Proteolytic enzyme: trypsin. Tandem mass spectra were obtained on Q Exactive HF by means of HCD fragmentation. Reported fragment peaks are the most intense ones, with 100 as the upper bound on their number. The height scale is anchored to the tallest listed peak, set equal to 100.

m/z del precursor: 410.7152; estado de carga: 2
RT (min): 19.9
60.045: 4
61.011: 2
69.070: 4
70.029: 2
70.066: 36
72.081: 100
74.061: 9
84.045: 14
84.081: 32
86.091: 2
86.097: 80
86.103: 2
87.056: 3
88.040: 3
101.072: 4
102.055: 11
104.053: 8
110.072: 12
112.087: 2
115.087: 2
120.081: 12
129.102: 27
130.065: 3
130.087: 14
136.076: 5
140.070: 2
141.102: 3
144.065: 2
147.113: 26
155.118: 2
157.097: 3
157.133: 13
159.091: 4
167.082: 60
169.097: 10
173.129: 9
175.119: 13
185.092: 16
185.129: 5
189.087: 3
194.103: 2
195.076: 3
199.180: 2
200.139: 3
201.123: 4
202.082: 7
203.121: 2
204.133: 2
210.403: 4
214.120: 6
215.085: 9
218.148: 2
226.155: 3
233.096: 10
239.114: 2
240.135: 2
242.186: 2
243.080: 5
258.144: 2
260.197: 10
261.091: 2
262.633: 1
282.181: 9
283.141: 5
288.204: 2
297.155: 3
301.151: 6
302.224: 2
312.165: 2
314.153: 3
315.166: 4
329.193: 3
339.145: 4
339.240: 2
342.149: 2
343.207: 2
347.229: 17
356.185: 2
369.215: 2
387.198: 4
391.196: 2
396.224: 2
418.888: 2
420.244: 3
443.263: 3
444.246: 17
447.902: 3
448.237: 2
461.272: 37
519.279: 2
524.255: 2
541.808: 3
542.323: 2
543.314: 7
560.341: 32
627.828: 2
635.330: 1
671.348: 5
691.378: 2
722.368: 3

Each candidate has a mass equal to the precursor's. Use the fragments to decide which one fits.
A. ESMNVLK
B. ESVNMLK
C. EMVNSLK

Answer: C (EMVNSLK). Matches (b and y ions) = 3 for A, 3 for B and 7 for C.

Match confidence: near certain, 99%
Identified fragments:
immonium V	72.081
immonium L/I	86.097
y4	461.272
y5	560.341
immonium K-NH3	84.081
y1-H2O	129.102
y1	147.113
y4-NH3	444.246
y3	347.229
immonium E-H2O	84.045
y1-NH3	130.087
a1	102.055
a2	233.096
y2	260.197
internal SL-CO	173.129
immonium M	104.053
y5-NH3	543.314
internal NS	202.082
internal VNS	301.151
internal VN	214.120
b2-H2O	243.080
internal VNS-H2O	283.141
internal NSL	315.166
immonium S	60.045
internal SL	201.123
internal NSL-H2O	297.155
immonium N	87.056
y4-H2O	443.263
b2	261.091
y2-H2O	242.186
y6	691.378
b3-H2O	342.149